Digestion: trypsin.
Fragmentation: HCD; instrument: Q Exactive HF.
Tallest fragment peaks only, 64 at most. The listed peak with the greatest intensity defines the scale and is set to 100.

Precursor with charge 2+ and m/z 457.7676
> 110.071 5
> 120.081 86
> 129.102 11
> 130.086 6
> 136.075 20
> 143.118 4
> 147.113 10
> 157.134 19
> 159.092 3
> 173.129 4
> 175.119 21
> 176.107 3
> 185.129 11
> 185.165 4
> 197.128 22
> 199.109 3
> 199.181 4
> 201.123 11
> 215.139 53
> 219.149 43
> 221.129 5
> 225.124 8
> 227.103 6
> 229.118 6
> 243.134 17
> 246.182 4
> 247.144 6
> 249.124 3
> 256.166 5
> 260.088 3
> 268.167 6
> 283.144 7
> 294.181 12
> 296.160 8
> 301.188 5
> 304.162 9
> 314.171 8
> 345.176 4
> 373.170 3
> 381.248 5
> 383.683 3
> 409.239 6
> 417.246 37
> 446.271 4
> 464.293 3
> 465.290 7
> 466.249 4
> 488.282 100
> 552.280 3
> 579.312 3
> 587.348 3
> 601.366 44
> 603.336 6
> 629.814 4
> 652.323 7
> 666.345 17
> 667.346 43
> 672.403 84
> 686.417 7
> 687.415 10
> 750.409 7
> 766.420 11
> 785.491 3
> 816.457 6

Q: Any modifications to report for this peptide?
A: No, none.

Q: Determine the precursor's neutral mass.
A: The calculation (m/z − 1.00728) × 2 returns 913.521 Da.

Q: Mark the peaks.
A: 175.119 (y1), 304.162 (y2), 417.246 (y3), 488.282 (y4), 601.366 (y5), 301.188 (y5^2+), 672.403 (y6), 785.491 (y7), 243.134 (b2), 314.171 (b3), 225.124 (b2-18), 296.160 (b3-18), 215.139 (a2), 157.134 (int. LA-28), 185.129 (int. LA), 256.166 (int. ALA)

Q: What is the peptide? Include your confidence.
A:
1. ELALALER - very strong, 99%

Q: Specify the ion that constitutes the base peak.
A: That's y4 at m/z 488.282, in other words the last 4 residues (ALER), charge 1+.

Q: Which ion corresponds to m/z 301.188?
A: m/z 301.188 is y5^2+: the last 5 residues (LALER), charge 2+.

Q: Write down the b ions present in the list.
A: b2 and b3.